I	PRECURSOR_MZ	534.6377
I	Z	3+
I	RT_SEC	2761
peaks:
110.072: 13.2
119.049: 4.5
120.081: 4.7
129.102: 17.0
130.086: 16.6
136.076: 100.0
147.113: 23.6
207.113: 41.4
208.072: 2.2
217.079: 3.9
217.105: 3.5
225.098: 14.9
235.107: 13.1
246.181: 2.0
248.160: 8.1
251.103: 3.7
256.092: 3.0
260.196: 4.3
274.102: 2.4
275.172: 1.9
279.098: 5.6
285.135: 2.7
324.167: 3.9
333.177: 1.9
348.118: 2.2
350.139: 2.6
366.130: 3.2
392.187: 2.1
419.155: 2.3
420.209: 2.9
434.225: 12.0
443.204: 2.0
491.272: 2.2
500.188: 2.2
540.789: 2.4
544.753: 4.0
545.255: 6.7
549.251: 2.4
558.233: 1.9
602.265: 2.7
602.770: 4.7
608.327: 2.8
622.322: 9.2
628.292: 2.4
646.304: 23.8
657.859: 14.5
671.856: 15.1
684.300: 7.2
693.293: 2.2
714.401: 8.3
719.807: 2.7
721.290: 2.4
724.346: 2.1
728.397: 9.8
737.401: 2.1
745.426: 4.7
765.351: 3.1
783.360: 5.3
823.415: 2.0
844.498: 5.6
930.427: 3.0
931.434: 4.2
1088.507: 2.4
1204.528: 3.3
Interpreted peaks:
147.113 y1 +K
260.196 y2 +L
540.789 b10 2+
622.322 b11 2+ +Y
671.856 b12 2+ +V
728.397 b13 2+ +L
129.102 y1-H2O
130.086 y1-NH3
714.401 y13-H2O 2+
120.081 b2-NH3 2+
136.076 Imm-Y
Best match: RVPQCPSGRVYVLK (0.90)
Elemental formula: C71H120N22O18S | Calculated mass: 1600.8872 Da | Precursor error: +2.6 ppm | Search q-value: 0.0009 | Observed mass: 1600.891 Da

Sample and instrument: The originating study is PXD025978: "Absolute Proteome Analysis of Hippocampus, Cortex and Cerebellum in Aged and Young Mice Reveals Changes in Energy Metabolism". The sample was obtained from Mus musculus. Experimental condition: strain: C57BL/10J; extract: SDS lysate, MED FASP LysC and trypsin digest. Digestion: trypsin. Note that the data were acquired on Q Exactive HF with HCD fragmentation.